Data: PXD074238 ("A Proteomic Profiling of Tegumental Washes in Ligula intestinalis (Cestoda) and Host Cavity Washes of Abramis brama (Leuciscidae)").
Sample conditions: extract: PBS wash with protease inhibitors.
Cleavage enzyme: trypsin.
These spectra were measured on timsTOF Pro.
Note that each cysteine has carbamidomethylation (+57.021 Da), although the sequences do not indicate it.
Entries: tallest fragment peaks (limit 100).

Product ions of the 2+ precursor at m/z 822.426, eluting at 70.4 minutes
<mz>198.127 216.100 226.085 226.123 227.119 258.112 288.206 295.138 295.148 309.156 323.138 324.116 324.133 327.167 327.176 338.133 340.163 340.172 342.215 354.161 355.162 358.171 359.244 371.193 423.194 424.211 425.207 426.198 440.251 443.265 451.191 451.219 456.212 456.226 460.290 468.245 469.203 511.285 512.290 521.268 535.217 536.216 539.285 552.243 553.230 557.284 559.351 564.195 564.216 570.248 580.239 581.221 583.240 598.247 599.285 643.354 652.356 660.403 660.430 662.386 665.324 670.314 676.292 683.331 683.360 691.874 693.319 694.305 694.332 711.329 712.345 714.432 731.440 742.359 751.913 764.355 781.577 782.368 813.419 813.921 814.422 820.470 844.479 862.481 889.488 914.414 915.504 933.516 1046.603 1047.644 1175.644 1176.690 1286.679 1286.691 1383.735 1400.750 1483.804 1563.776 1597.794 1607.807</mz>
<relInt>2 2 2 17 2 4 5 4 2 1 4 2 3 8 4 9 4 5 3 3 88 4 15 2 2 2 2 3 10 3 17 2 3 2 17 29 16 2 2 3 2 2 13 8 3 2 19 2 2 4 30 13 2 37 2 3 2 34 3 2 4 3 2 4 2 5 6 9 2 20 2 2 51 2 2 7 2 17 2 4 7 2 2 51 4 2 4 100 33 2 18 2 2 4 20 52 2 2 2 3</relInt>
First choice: (+27.99)-NTPQEIAMATVTALR (prob. 0.85)
Modified residues: formylation on the N-terminus; Chemical formula: C69H118N20O24S; Theoretical neutral mass: 1642.8349 Da; Share of listed intensity explained: 81%; Bond coverage: 12 of 14; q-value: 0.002; Precursor neutral mass: 1642.837 Da; Order not shown by the fragments: N1-T2, L14-R15
Ions assigned:
y2: 288.206
y3: 359.244
y4: 460.290
y5: 559.351
y6: 660.403
y7: 731.440
y8: 862.481
y9: 933.516
y10: 1046.603
y11: 1175.644
y12++: 652.356
y13: 1400.750
b4: 469.203
b5: 598.247
b6: 711.329
b7: 782.368
y3-NH3: 342.215
y4-NH3: 443.265
y9-H2O: 915.504
y12-NH3: 1286.679
y12-H2O++: 643.354
y13-NH3: 1383.735
y13-H2O++: 691.874
y14-H2O: 1483.804
b2-H2O: 226.085
b3-H2O: 323.138
b3-NH3: 324.116
b4-H2O: 451.191
b5-H2O: 580.239
b5-NH3: 581.221
b6-H2O: 693.319
b6-NH3: 694.305
b7-H2O: 764.355
a2: 216.100
a5: 570.248
a6: 683.331
precursor-H2O++: 813.419
internal TPQ-H2O: 309.156
internal TPQ: 327.167
internal PQE: 355.162
internal QEI: 371.193
internal TPQE: 456.212
internal PQEI: 468.245
internal PQEIA: 539.285